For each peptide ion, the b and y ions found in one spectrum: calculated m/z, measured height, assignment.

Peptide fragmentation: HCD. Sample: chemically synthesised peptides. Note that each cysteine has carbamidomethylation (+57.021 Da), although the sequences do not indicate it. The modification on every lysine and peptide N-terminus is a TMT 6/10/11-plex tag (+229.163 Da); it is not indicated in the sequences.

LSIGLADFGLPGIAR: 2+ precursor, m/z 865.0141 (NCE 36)
[
#1 175.119: 44 "y1"
#2 246.156: 7 "y2"
#3 342.214: 4 "y7++"
#4 343.254: 53 "b1"
#5 359.240: 2 "y3"
#6 416.262: 4 "y4"
#7 430.286: 58 "b2"
#8 513.314: 35 "y5"
#9 543.370: 18 "b3"
#10 600.392: 39 "b4"
#11 626.398: 5 "y6"
#12 683.420: 10 "y7"
#13 713.476: 19 "b5"
#14 784.513: 11 "b6"
#15 830.488: 100 "y8"
]

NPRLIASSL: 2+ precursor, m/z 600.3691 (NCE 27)
[
#1 132.102: 15 "y1"
#2 219.134: 51 "y2"
#3 306.166: 18 "y3"
#4 344.213: 95 "b1"
#5 355.729: 11 "b4++"
#6 377.203: 11 "y4"
#7 412.271: 30 "b5++"
#8 447.790: 34 "b6++"
#9 491.306: 35 "b7++"
#10 534.822: 100 "b8++"
#11 597.367: 9 "b3"
#12 856.525: 51 "y8"
#13 894.572: 13 "b6"
#14 981.604: 13 "b7"
]

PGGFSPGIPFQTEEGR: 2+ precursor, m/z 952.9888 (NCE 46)
[
#1 175.119: 68 "y1"
#2 232.140: 100 "y2"
#3 361.183: 47 "y3"
#4 384.244: 43 "b2"
#5 441.266: 66 "b3"
#6 490.226: 13 "y4"
#7 588.334: 49 "b4"
#8 591.273: 9 "y5"
#9 675.366: 47 "b5"
#10 719.332: 5 "y6"
#11 772.419: 2 "b6"
#12 829.441: 49 "b7"
#13 866.400: 2 "y7"
#14 942.525: 9 "b8"
#15 963.453: 15 "y8"
#16 1133.559: 2 "y10"
#17 1230.611: 5 "y11"
]

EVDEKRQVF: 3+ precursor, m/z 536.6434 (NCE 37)
[
#1 166.086: 24 "y1"
#2 265.155: 4 "y2"
#3 359.213: 21 "b1"
#4 453.790: 39 "y5++"
#5 458.281: 16 "b2"
#6 518.311: 84 "y6++"
#7 530.308: 36 "b5++"
#8 573.308: 100 "b3"
#9 575.825: 5 "y7++"
#10 608.359: 22 "b6++"
#11 625.359: 22 "y8++"
#12 702.351: 24 "b4"
]

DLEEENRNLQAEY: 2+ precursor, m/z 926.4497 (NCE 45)
[
#1 182.081: 9 "y1"
#2 345.197: 100 "b1"
#3 458.281: 27 "b2"
#4 558.280: 4 "b7++"
#5 587.324: 36 "b3"
#6 615.302: 3 "b8++"
#7 716.366: 25 "b4"
#8 735.873: 2 "b10++"
#9 845.409: 15 "b5"
#10 893.448: 1 "y7"
#11 959.452: 7 "b6"
#12 1007.490: 3 "y8"
#13 1136.533: 1 "y9"
#14 1265.576: 1 "y10"
#15 1507.702: 3 "y12"
]